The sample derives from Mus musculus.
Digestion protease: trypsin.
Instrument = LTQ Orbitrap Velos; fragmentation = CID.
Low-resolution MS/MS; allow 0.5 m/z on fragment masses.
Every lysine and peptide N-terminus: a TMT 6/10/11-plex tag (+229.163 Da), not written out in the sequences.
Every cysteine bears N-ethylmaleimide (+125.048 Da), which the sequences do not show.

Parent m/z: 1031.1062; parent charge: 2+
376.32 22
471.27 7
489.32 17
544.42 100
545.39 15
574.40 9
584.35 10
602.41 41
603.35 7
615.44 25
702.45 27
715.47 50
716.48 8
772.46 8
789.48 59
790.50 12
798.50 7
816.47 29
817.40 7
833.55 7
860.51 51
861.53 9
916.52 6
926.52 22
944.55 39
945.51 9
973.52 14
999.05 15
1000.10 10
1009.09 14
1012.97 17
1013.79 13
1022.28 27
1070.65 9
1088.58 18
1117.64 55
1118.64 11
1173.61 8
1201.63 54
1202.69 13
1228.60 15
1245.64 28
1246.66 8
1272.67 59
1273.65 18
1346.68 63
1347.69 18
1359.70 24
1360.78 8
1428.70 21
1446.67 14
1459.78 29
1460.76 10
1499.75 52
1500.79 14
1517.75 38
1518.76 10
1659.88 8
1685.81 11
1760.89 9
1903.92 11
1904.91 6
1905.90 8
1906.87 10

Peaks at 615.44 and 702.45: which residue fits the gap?
The spacing comes out at 87.01. That corresponds to serine (S), residue mass 87.03.

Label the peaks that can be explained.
{"y1": 376.32, "y3": 544.42, "y4": 615.44, "y5": 702.45, "y6": 789.48, "y7": 860.51, "y8": 973.52, "y10": 1117.64, "y11": 1245.64, "y12": 1346.68, "y13": 1459.78, "y15": 1659.88, "y16": 1760.89, "b3": 489.32, "b4": 602.41, "b5": 715.47, "b6": 816.47, "b7": 944.55, "b9": 1088.58, "b10": 1201.63, "b11": 1272.67, "b12": 1359.70, "b13": 1446.67, "b14": 1517.75, "b16": 1685.81, "y6-NH3": 772.46, "y11-NH3": 1228.60, "b3-H2O": 471.27, "b4-H2O": 584.35, "b6-H2O": 798.50, "b7-H2O": 926.52, "b9-H2O": 1070.65, "b13-H2O": 1428.70, "b14-H2O": 1499.75, "a4": 574.40, "a7": 916.52, "p-H2O++": 1022.28, "y3 iso1": 545.39, "b4 iso1": 603.35, "b5 iso1": 716.48, "y6 iso1": 790.50, "b6 iso1": 817.40, "y7 iso1": 861.53, "b7 iso1": 945.51, "y10 iso1": 1118.64, "b10 iso1": 1202.69, "y11 iso1": 1246.66, "b11 iso1": 1273.65, "y12 iso1": 1347.69, "b12 iso1": 1360.78, "y13 iso1": 1460.76, "b14 iso1": 1518.76}

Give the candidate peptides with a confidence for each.
ATSLLTQSGLASSAPAK
P(correct): 99%

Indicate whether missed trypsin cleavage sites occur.
No, none.

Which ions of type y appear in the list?
y1, y3, y4, y5, y6, y7, y8, y10, y11, y12, y13, y15 and y16.

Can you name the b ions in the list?
b3, b4, b5, b6, b7, b9, b10, b11, b12, b13, b14 and b16.

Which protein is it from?
Ribosomal L1 domain-containing protein 1 (Rsl1d1, Q8BVY0), residues 309 to 325.